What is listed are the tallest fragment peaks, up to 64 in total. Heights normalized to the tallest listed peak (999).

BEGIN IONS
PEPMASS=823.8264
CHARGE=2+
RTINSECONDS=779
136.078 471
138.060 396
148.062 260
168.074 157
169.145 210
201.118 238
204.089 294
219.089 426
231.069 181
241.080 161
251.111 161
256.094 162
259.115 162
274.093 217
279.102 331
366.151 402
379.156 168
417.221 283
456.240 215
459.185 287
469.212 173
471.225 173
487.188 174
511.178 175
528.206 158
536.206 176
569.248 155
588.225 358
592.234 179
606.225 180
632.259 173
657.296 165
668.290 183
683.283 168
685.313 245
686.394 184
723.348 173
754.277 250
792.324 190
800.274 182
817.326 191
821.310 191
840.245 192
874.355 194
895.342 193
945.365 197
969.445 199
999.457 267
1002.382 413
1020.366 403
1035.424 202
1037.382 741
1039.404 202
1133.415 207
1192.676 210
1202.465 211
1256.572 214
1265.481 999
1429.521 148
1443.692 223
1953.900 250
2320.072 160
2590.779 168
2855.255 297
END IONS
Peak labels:
- 148.062: y1
- 219.089: y2
- 945.365: y8
- 231.069: b2
- 588.225: b5
- 817.326: b7
- 1037.382: b9
- 1265.481: b11
- 800.274: b7-NH3
- 1020.366: b9-NH3
- 1133.415: b10-NH3
- 136.078: Imm-Y
Matches: {"DDDKNNDGYIDYAE": 0.99}
Precursor error: +0.2 ppm
Intensity explained: 29%
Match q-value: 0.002
Species: Homo sapiens
Measured neutral mass: 1645.638 Da
Residues the ladder does not order: D3-N5, G8-Y9, I10-D11

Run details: Sample species: Homo sapiens. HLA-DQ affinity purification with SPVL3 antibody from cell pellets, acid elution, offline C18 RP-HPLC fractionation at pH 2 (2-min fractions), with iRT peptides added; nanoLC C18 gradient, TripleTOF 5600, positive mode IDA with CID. Recorded for this sample: run type: fraction series; strain: IHW09004; material: HLA-homozygous B lymphoblastoid cells; medium: RPMI with 15% fetal bovine serum and sodium pyruvate; extract: HLA-DQ-bound peptides (SPVL3 antibody affinity eluate); fraction: RP-HPLC fraction 18. No protease was used to prepare these peptides. The mass spectrometer was TripleTOF 5600.